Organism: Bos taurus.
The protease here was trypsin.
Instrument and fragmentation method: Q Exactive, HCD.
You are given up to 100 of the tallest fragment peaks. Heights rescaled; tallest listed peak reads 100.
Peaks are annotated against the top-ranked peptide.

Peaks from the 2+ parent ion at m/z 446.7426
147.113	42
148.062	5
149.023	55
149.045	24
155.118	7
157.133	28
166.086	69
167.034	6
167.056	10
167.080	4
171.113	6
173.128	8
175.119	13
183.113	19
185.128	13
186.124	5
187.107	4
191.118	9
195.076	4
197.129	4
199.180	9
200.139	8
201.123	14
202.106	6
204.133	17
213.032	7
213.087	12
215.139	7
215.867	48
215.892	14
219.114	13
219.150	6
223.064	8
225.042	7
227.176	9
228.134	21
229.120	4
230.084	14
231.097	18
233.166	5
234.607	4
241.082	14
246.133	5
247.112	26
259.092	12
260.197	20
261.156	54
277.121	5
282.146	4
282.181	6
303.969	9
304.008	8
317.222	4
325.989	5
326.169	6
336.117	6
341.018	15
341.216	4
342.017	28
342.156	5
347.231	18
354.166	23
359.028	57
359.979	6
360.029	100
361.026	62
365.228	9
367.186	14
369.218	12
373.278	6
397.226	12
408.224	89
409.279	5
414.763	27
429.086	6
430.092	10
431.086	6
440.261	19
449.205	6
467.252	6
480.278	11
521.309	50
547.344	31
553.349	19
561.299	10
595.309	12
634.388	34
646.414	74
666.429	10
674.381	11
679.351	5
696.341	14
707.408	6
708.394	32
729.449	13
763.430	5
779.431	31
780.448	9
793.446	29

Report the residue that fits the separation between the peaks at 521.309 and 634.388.
It works out to 113.079, which fits leucine or isoleucine (L/I) (residue mass 113.084).

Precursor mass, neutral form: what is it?
The value is 891.471 Da, the product of (m/z − 1.00728) and 2.

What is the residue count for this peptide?
Peptide length = 8 residues.

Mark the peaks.
147.113 y1
204.133 y2
261.156 y3
408.224 y4
521.309 y5
634.388 y6
763.430 y7
259.092 b2
186.124 y2-H2O
187.107 y2-NH3
241.082 b2-H2O
354.166 b3-H2O
467.252 b4-H2O
231.097 a2

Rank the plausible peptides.
EELLFGGK (99%)

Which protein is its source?
Hexokinase-2 (HK2, A0A3Q1LZ02), residues 316 to 323.

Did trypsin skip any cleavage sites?
Zero.

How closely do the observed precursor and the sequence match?
+0.5 ppm, based on a calculated m/z of 446.7424.